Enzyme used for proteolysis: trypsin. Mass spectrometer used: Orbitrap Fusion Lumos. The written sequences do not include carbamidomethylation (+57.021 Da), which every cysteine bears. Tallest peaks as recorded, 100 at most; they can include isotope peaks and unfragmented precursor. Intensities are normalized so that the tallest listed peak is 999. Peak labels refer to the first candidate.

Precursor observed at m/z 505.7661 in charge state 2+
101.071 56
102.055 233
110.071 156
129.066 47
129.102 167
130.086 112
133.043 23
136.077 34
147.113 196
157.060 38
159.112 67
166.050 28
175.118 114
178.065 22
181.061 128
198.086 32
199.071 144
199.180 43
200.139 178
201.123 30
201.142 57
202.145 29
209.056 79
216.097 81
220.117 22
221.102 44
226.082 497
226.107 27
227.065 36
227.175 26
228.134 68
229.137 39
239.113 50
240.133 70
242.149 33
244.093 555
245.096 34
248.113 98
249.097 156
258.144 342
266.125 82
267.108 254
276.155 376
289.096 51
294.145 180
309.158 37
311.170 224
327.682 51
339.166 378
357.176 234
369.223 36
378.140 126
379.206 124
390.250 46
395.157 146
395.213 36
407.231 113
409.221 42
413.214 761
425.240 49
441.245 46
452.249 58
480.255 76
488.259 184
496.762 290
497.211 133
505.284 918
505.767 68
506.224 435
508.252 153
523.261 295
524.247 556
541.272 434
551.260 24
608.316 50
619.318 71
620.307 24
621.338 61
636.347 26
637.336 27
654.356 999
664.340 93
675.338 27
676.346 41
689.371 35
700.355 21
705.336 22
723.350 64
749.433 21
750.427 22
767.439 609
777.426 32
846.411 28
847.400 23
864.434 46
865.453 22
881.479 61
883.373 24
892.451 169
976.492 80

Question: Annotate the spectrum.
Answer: 654.356 y5+; 413.214 y3+; 767.439 y6+; 524.247 y4-NH3+; 244.093 b2+; 226.082 b2-H2O+; 541.272 y4+; 339.166 b3-H2O+; 276.155 y2+; 258.144 y2-H2O+; 523.261 y4-H2O+; 496.762 prec-H2O++; 267.108 HE internal; 357.176 b3+; 102.055 a1+; 147.113 y1+; 200.139 NL-CO internal; 129.102 y1-H2O+; 249.097 HE-H2O internal; 110.071 immonium H; 508.252 LQHE internal; 379.206 LQH internal; 130.086 y1-NH3+; 266.125 QH internal; 216.097 a2+; 228.134 NL internal; 505.767 prec++; 881.479 y7+; 452.249 b4-H2O+; 201.142 NL-CO internal isotope; 101.071 immonium Q; 327.682 y5++; 239.113 HE-CO internal; 441.245 y7++; 199.180 LL-CO internal; 227.065 b2-NH3+; 245.096 b2+ isotope; 242.149 LQ internal; 846.411 b7-H2O+; 637.336 y5-NH3+; 636.347 y5-H2O+; 227.175 LL internal; 847.400 b7-NH3+; 749.433 y6-H2O+

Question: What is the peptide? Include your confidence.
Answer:
#1 ENLLQHEK (0.99)

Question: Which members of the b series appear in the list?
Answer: b2 and b3.

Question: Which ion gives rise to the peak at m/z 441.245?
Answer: That peak, m/z 441.245, is y7++: the last 7 residues (NLLQHEK), charge 2+.

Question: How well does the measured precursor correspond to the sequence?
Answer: Computed m/z 505.7669, giving -1.6 ppm error.

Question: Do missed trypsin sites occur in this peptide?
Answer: None were missed.